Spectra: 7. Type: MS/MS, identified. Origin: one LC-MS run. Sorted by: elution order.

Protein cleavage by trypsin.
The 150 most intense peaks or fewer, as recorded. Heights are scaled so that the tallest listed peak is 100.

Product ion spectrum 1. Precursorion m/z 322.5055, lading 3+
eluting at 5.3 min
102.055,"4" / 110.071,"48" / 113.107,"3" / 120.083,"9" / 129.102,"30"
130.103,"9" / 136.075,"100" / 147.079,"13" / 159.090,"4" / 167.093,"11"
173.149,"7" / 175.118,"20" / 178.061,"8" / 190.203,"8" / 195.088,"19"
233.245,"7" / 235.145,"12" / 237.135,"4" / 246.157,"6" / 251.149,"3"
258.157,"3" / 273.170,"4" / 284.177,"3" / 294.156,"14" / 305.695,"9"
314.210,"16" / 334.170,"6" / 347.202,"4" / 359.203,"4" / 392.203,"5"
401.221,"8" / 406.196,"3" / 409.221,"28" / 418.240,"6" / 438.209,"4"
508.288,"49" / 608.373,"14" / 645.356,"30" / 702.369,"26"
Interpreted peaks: y1 +R (175.118); y2 +A (246.157); y3 +Y (409.221); y4 +V (508.288); y5 +H (645.356); y6 +G (702.369); y7++ +V (401.221); a2 (235.145); int GH-CO (167.093); int GH (195.088); int HV (237.135); int VGH (294.156); imm H (110.071); imm Y (136.075)
Match: YVGHVYAR via the M+1 peak (secure, 99%)
Bonds covered: 7 of 7; Observed mass: 964.495 Da (M+1 peak)

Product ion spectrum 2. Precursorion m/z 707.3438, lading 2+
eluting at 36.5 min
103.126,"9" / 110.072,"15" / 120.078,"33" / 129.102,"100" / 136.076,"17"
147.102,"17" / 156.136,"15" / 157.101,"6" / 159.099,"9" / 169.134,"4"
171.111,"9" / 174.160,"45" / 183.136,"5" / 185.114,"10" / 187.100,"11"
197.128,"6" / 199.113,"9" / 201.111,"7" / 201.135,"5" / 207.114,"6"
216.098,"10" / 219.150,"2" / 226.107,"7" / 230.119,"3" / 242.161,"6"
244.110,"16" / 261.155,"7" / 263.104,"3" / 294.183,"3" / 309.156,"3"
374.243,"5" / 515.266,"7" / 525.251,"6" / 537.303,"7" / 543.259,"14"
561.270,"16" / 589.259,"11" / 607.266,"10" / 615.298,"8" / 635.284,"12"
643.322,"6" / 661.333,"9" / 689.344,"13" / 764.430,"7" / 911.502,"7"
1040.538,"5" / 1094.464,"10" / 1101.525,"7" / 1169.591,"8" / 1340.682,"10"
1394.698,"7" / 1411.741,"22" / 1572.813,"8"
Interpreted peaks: y2 +NK (261.155); y3 +L (374.243); y4 +Y (537.303); y6 +NL (764.430); y7 +F (911.502); y8 +E (1040.538); y9 +E (1169.591); y1-H2O (129.102); a2 (216.098); imm F (120.078); imm Y (136.076)
Match: NEEEFNLYLNK via the M+1 peak (probable, 90%)
Bonds covered: 7 of 10; Observed mass: 1412.673 Da (M+1 peak)

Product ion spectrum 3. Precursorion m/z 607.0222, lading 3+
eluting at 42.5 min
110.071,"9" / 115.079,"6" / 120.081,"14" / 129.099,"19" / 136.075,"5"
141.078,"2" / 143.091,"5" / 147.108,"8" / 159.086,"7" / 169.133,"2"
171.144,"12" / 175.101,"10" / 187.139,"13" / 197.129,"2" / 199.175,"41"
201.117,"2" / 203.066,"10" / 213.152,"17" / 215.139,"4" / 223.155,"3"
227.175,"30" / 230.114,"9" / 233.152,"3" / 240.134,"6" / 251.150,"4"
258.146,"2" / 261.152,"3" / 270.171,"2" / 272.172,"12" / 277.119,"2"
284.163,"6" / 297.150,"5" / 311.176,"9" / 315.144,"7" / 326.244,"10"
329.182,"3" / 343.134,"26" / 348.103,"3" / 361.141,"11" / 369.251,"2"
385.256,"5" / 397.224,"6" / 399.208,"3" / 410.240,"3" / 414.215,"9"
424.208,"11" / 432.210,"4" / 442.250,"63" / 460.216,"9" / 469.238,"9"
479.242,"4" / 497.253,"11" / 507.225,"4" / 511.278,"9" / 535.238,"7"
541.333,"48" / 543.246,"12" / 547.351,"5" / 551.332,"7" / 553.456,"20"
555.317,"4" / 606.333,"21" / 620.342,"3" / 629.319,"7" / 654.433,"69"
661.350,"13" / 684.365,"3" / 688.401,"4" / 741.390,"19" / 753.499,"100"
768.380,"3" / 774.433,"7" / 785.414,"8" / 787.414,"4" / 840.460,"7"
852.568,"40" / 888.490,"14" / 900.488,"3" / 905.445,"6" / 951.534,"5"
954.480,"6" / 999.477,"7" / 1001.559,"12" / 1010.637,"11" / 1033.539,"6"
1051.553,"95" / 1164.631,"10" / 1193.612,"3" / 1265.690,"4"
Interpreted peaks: y5 (555.317); y6 +E (684.365); y7 +G (741.390); y8 +V (840.460); y10 +PN (1051.553); y11 +L (1164.631); y12 +T (1265.690); b2 +II (227.175); b3 +V (326.244); y9-NH3++ (469.238); y10-H2O (1033.539); imm H (110.071)
Match: IIVVGATLPNVGEGTLHK via the M+1 peak (secure, 99%)
Bonds covered: 9 of 17; Observed mass: 1818.045 Da (M+1 peak)

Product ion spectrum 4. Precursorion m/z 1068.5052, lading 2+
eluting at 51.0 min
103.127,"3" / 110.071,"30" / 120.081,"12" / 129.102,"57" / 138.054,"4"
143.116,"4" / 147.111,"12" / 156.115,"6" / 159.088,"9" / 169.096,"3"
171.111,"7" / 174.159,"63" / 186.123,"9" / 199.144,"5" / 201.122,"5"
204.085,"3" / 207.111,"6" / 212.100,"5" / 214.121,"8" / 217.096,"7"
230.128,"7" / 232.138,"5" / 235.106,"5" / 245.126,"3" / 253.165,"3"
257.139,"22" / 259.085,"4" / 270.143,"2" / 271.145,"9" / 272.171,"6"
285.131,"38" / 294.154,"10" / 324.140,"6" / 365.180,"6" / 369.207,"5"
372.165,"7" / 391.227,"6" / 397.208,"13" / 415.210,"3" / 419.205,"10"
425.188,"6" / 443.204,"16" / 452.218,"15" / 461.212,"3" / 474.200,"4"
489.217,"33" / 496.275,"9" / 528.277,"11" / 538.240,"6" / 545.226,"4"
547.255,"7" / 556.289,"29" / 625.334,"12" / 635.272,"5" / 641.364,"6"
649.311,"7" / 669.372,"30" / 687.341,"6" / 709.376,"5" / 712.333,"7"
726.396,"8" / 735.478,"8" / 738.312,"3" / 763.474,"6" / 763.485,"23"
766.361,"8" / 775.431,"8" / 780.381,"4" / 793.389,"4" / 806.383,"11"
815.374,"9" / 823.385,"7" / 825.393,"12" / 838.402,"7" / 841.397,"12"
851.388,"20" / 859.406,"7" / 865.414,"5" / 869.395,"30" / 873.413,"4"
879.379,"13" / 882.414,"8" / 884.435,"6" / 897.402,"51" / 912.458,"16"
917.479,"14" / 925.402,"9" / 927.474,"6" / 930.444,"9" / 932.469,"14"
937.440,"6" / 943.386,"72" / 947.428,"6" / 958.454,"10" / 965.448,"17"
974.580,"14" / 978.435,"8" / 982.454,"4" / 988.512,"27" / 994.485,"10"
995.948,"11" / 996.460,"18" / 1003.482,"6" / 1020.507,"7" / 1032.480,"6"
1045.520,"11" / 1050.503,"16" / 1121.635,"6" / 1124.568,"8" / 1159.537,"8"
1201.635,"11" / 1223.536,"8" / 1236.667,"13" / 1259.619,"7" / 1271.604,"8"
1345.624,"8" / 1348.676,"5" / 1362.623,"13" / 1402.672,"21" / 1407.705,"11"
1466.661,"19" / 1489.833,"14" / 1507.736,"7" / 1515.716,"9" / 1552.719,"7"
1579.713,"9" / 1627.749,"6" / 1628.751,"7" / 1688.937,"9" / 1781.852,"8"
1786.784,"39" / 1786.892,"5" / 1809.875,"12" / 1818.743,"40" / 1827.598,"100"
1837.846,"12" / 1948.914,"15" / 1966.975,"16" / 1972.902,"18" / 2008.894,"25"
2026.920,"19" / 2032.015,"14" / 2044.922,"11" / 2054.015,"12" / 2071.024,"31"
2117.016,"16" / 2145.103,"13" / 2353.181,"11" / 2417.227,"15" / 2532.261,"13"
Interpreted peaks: y1 +K (147.111); y3 +AM[+15.9949] (365.180); y4 +S (452.218); y7 +NSI (766.361); y9 +LD (994.485); y11 +ND (1223.536); y13 +GW (1466.661); y14 +I (1579.713); b2 +HF (285.131); b3 +S (372.165); b4 +A (443.204); b5 +L (556.289); b6 +I (669.372); b7 +G (726.396); b8 +W (912.458); y1-H2O (129.102); y10-CH4SO (1045.520); y15-NH3++ (838.402); y16-H2O++ (873.413); y17-CH4SO (1786.892); b4-H2O (425.188); b14-H2O (1552.719); a2 (257.139); a4 (415.210); imm H (110.071); imm F (120.081)
Match: HFSALIGWNDLDNSISAM[+15.9949]K via the M+1 peak (probable, 90%)
Bonds covered: 12 of 18; Observed mass: 2134.996 Da (M+1 peak)

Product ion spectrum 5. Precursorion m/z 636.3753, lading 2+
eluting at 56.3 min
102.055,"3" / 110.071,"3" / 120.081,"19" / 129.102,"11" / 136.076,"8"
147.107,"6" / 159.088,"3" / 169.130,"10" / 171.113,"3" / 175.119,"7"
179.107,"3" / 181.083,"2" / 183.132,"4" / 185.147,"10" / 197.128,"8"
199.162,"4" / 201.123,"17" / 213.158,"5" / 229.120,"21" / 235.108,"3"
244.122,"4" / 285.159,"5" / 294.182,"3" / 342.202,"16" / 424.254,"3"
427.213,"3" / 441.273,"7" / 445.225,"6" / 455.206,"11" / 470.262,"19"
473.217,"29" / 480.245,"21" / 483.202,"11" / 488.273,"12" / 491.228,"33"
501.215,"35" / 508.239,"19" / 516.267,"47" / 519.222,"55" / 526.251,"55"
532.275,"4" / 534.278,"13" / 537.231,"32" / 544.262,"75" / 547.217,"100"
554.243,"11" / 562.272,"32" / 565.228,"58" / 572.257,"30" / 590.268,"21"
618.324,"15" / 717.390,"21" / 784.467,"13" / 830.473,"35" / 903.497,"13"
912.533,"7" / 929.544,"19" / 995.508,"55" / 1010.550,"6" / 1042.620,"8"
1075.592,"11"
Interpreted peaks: y1 +R (175.119); y5 (618.324); y6 +V (717.390); y7 +I (830.473); y8 +V (929.544); y9 +L (1042.620); b2 +DI (229.120); b3 +L (342.202); b4 +V (441.273); a2 (201.123); imm E (102.055)
Match: DILVIVSQVER via the M+1 peak (secure, 99%)
Bonds covered: 6 of 10; Observed mass: 1270.736 Da (M+1 peak)

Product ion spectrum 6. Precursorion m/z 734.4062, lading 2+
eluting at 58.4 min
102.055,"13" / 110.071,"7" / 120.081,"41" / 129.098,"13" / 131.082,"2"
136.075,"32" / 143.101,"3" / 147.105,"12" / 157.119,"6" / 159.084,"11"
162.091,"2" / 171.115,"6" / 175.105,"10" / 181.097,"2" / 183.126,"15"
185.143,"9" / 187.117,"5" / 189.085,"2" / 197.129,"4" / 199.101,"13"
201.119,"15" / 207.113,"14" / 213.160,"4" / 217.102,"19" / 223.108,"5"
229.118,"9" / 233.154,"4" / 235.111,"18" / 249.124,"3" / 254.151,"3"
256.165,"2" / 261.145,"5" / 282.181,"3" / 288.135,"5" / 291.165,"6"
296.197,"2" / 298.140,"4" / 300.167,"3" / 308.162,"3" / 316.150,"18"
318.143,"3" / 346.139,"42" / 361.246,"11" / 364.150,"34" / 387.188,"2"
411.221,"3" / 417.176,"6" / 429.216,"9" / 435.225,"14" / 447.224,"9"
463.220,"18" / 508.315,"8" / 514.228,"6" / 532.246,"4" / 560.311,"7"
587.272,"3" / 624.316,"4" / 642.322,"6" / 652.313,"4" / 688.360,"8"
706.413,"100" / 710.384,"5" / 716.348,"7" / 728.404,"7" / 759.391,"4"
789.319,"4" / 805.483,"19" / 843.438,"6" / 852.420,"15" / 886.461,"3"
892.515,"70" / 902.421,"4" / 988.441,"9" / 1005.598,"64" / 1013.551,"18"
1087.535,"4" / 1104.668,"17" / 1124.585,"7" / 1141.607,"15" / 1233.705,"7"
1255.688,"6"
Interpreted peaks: y3 +TLK (361.246); y4 +F (508.315); y6 +PT (706.413); b2 +FS (235.111); b3 +E (364.150); b4 +V (463.220); b2-H2O (217.102); b3-H2O (346.139); a2 (207.113); a4 (435.225); int SEV-H2O (298.140); int SEV (316.150); int PTFT (447.224); int PTFTL (560.311); imm E (102.055); imm F (120.081)
Match: FSEVINAPTFTLK via the M+1 peak (probable, 85%)
Bonds covered: 6 of 12; Observed mass: 1466.798 Da (M+1 peak)

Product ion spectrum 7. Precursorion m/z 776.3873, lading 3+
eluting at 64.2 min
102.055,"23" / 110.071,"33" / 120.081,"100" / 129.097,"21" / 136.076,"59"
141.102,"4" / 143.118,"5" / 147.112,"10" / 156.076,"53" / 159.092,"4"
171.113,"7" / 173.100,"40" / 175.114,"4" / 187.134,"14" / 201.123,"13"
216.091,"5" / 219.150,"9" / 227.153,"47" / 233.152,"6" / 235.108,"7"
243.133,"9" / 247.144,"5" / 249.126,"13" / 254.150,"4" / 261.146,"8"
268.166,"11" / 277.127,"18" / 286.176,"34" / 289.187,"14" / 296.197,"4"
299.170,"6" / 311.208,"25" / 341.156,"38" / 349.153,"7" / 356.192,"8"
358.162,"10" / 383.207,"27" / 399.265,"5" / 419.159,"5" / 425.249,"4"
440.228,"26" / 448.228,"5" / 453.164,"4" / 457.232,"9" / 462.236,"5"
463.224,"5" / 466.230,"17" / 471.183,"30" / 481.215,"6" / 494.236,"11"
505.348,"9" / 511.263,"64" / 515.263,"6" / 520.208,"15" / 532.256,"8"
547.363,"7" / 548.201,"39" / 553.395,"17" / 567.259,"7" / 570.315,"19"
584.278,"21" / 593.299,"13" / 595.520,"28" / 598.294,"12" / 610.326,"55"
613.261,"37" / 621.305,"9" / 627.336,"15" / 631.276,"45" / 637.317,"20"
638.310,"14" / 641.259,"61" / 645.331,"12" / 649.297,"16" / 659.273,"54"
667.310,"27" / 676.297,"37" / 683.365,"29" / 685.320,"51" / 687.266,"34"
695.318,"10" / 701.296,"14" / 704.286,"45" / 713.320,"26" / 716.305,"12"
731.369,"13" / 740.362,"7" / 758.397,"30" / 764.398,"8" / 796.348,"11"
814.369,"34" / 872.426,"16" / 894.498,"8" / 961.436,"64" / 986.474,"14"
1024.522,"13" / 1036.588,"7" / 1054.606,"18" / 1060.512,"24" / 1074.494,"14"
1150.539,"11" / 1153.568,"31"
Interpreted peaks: y3 +HNL (383.207); y4 +Q (511.263); y5 +S (598.294); y6 +S (685.320); y7 +E (814.369); y8 +F (961.436); y8++ (481.215); y9 +V (1060.512); b9 (1024.522); b10 +E (1153.568); y4-NH3 (494.236); y6-H2O (667.310); y7-H2O (796.348); int IED (358.162); int IEDV (457.232); imm E (102.055); imm H (110.071); imm F (120.081)
Match: ILIEDVPDEELVFESSQHNL via the M+1 peak (probable, 90%)
Bonds covered: 9 of 19; Observed mass: 2326.140 Da (M+1 peak)